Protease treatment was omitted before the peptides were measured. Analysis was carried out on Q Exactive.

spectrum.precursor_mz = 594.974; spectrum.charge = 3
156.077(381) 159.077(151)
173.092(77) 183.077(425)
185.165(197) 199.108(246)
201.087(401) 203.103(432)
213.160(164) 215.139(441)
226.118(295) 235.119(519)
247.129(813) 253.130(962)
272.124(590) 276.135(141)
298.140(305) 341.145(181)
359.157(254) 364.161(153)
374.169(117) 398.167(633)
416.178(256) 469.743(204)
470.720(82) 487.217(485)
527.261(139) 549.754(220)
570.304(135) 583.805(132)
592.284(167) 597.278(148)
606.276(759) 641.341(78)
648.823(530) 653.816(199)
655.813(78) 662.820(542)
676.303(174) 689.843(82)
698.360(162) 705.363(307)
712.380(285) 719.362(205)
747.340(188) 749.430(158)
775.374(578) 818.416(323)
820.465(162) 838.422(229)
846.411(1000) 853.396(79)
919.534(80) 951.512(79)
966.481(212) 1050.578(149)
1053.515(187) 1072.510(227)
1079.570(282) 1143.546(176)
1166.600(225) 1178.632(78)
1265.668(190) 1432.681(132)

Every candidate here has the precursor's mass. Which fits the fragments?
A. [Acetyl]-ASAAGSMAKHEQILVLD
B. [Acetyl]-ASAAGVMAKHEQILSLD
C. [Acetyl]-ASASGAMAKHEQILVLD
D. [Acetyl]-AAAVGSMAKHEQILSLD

[Acetyl]-ASASGAMAKHEQILVLD, option C.

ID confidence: confident, 99%
Peaks accounted for: 247.129 y2; 606.276 b12^2; 398.167 b5-H2O; 272.124 b3; 662.820 b13^2; 487.217 b6; 183.077 b2-H2O; 201.087 b2; 416.178 b5; 359.157 b4; 719.362 b14^2; 653.816 b13-H2O^2; 341.145 b4-H2O; 597.278 b12-H2O^2; 173.092 a2